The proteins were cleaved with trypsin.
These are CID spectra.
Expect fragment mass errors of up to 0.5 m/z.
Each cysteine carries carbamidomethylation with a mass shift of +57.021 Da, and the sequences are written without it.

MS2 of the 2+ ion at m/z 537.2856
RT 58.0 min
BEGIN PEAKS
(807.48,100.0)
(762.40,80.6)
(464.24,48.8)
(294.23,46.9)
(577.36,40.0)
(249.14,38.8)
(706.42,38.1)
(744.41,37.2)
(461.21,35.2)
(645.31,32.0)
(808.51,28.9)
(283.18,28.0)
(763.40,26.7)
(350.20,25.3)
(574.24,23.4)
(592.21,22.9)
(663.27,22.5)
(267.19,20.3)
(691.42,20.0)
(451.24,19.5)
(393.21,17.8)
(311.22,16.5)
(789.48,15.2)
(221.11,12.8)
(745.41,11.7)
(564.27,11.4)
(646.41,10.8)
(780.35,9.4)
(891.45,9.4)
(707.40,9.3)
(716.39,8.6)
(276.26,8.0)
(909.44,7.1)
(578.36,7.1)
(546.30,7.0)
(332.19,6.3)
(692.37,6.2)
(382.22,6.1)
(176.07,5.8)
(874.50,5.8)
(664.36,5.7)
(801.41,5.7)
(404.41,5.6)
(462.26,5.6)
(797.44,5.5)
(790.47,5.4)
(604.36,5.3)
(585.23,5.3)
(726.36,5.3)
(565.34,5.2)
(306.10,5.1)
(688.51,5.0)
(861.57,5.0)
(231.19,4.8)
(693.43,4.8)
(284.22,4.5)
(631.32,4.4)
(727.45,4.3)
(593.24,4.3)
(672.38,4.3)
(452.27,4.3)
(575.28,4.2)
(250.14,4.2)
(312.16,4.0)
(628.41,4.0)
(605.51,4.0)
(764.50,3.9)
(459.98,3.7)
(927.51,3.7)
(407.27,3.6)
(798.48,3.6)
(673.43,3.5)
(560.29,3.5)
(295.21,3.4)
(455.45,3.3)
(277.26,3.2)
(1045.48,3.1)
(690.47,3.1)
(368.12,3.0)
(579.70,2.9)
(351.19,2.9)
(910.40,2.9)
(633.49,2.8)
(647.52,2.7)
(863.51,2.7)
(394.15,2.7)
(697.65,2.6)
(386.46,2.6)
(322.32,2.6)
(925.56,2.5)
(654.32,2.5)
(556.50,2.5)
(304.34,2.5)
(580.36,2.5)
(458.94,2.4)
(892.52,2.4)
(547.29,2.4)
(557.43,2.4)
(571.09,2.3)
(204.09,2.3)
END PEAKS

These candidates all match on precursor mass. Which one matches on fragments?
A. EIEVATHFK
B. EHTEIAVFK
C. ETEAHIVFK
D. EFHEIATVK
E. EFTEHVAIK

EHTEIAVFK (B).

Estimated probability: 99%
Peak annotations:
m/z 807.48: y7
m/z 762.40: b7-18
m/z 464.24: y4
m/z 294.23: y2
m/z 577.36: y5
m/z 249.14: b2-18 or b4(2+)
m/z 706.42: y6
m/z 808.51: y7 isotope
m/z 763.40: b7-18 isotope
m/z 350.20: b3-18
m/z 592.21: b5-18
m/z 663.27: b6-18
m/z 267.19: b2
m/z 393.21: y3
m/z 789.48: y7-18
m/z 780.35: b7
m/z 707.40: y6 isotope
m/z 909.44: b8-18
m/z 578.36: y5 isotope
m/z 664.36: b6-18 isotope
m/z 593.24: b5-18 isotope
m/z 368.12: b3
m/z 351.19: b3-18 isotope
m/z 910.40: b8-18 isotope
m/z 394.15: y3 isotope